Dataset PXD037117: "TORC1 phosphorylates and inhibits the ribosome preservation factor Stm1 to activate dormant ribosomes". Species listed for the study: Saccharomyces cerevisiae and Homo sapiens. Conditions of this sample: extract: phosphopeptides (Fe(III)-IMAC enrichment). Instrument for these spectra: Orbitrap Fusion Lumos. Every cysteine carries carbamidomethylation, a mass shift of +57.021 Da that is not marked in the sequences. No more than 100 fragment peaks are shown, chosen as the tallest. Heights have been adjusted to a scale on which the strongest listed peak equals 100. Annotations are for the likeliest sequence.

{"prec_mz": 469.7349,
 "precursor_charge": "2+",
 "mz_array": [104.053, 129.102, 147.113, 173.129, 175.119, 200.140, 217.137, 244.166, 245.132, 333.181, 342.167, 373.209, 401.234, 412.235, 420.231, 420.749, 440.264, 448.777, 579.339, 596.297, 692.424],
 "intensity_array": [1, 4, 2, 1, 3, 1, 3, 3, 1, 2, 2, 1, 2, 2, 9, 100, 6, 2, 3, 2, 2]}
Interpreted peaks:
175.119 y1
245.132 b2
401.234 b3
440.264 y4-H3PO4
579.339 b5-H2O
217.137 a2
420.749 parent-H3PO4^2
104.053 imm. M
Top candidate: MLRPVS(+79.97)R - 0.98
Mods: phosphorylation on S6; Elemental formula: C36H68N13O12PS; Intensity explained: 78%; Neutral mass: 937.455 Da; Order not fixed by the main ion series: M1-L2, P4-S6